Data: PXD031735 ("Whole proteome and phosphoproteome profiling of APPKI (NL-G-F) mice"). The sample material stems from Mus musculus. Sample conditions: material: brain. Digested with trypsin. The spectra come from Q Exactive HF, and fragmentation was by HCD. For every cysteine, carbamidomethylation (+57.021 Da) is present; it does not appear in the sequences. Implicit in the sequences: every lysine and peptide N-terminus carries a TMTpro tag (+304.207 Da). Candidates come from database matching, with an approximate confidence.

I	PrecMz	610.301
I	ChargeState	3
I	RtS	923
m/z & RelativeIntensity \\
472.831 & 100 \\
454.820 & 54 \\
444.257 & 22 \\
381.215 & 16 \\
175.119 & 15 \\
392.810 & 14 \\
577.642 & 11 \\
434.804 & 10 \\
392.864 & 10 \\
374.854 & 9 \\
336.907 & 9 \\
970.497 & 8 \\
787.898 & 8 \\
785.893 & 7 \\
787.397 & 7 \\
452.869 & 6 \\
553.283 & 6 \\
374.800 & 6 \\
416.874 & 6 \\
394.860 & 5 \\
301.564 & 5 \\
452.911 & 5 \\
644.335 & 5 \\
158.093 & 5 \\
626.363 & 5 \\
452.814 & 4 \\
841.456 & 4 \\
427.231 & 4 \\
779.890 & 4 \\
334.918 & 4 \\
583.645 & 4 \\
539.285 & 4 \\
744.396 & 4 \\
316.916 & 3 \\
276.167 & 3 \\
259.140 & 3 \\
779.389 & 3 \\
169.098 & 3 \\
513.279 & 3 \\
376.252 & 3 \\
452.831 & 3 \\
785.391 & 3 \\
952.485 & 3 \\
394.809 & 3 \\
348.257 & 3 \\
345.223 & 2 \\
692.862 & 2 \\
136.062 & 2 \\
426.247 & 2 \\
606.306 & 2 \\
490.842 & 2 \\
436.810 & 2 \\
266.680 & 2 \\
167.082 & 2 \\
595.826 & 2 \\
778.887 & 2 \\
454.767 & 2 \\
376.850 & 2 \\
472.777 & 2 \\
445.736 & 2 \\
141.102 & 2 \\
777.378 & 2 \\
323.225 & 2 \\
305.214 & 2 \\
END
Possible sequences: {"ARNDESQLS[Phospho]PATR": "almost certain"}
Monoisotopic mass: 1827.8801 Da; Bonds covered: 8 of 12; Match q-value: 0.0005; Source protein: Plectin (Plec, Q9QXS1); Residues: 720-732; Species: Mus musculus; Measured neutral mass: 1827.881 Da; Order not shown by the fragments: N3-D4, S6-Q7, L8-S9, P10-A11
Assignments:
444.257,y4
381.215,b4++
175.119,y1
577.642,parent-H3PO4+++
970.497,y9-H3PO4
553.283,b7++
644.335,b9-H3PO4++
158.093,y1-NH3
626.363,y6-H3PO4
841.456,y8-H3PO4
427.231,y4-NH3
744.396,b4-NH3
276.167,y2
259.140,y2-NH3
513.279,y5-H3PO4
376.252,b1
348.257,a1
692.862,b10-H3PO4++
426.247,y4-H2O
266.680,b2++
445.736,b5++
305.214,tag ion